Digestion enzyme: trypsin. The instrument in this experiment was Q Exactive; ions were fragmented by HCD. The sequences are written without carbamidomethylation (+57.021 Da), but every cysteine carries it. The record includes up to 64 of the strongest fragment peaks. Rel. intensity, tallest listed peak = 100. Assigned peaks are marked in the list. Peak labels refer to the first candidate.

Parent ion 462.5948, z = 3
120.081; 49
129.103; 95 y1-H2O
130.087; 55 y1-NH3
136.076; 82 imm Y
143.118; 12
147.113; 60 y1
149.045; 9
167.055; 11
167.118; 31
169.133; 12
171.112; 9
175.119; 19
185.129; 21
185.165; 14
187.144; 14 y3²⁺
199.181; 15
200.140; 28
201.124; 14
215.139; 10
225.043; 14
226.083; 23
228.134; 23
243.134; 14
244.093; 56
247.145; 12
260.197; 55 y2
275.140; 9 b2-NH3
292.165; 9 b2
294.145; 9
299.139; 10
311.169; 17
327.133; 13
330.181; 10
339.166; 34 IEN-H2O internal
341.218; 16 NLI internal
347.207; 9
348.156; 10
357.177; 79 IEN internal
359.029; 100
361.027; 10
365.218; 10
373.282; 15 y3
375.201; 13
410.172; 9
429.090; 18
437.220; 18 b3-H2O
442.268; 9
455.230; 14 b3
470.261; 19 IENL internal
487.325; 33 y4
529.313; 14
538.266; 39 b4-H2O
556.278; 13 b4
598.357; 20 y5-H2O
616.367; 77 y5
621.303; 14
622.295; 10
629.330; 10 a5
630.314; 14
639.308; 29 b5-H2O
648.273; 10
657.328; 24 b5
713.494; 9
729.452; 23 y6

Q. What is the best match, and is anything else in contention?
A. KYYTTIENLIK (99%)

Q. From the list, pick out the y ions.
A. y1, y2, y3, y4, y5 and y6.

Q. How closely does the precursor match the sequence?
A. The m/z should be 462.5940 in theory, so the error is +1.7 ppm.

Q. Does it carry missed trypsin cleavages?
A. Yes: after K1 (1 in all).

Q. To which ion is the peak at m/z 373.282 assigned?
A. m/z 373.282 represents y3, namely the last 3 residues (LIK), charge 1+.